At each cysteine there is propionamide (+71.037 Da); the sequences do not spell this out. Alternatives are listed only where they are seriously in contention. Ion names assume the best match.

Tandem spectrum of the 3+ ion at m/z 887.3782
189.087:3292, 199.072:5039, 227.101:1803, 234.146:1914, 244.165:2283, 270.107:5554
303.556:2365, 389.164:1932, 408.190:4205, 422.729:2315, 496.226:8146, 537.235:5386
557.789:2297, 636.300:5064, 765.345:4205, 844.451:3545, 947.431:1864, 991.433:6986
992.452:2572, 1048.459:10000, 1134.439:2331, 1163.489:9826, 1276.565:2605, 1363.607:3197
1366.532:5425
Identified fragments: y9 = 1048.459; y10 = 1163.489; y8++ = 496.226; y8 = 991.433; b3-H2O = 270.107; b12-H2O = 1366.532; y4 = 537.235; y5 = 636.300; b2-H2O = 199.072; y3 = 408.190; y6 = 765.345; a2 = 189.087; y12 = 1363.607; y11 = 1276.565; b10 = 1134.439; b4 = 389.164; y2 = 234.146; y16++ = 947.431; internal PE = 227.101
Peptide candidates:
#1 DTATFGCHETYSLDGPEEVECSK (confidence 99%)
Molecular formula: C111H166N28O44S2 | Theoretical neutral mass: 2659.1054 Da | Error: +2.8 ppm | Species: Bos taurus

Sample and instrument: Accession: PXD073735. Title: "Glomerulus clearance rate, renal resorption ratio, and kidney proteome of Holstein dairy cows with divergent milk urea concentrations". Species: Bos taurus. Experimental condition: strain: German Holstein; material: kidney cortex and medulla; medium: total mixed ration, 15% crude protein. The peptides result from digestion with trypsin. Which instrument? Q Exactive HF.